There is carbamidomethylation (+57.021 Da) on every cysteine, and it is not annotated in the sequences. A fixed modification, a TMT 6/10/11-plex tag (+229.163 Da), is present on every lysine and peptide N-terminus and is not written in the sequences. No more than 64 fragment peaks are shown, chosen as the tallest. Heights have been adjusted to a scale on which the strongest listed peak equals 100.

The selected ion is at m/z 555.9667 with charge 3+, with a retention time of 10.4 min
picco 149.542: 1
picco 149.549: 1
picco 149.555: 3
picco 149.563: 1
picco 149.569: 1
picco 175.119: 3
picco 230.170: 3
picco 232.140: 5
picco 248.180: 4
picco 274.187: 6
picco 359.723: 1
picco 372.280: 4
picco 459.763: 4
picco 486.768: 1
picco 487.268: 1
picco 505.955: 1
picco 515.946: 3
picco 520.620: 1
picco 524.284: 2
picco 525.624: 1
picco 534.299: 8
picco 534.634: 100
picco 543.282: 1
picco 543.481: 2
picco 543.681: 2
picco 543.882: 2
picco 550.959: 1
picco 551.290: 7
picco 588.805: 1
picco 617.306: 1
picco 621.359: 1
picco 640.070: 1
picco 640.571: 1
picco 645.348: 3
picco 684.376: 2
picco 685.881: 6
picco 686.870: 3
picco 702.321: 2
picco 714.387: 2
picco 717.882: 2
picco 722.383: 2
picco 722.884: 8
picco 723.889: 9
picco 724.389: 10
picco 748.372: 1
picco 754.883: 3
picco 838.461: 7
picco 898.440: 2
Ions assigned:
y1	175.119
intact tag	230.170
y2	232.140
y4++	359.723
y6++	459.763
y7++	524.284
p-CH4SO+++	534.634
y8++	588.805
y9++	645.348
b4-CH4SO	684.376
b8++	717.882
b4	748.372
Possible identities:
1. M[Oxidation]IEEAEKEGR, 0.90
Intensity explained: 53%
Backbone bonds with an ion: 7 of 9
Protein match: Cystathionine beta-synthase (CTHT_0022050, G0S402)
Residues: 71-80
Species: Chaetomium thermophilum
Neutral mass: 1664.878 Da
Order not shown by the fragments: A5-E6, K7-E8

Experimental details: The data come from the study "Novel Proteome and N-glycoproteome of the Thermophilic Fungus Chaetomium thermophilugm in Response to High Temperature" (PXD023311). The sample under study is from Thermochaetoides thermophila. The sample: strain: CGMCC 3.17990; material: mycelium; medium: CCM medium; time: 3 days growth; temperature: 30, 50 and 55 °C mixed in one TMT set; fraction: 3. Digest: trypsin. Measured on Q Exactive Plus (HCD).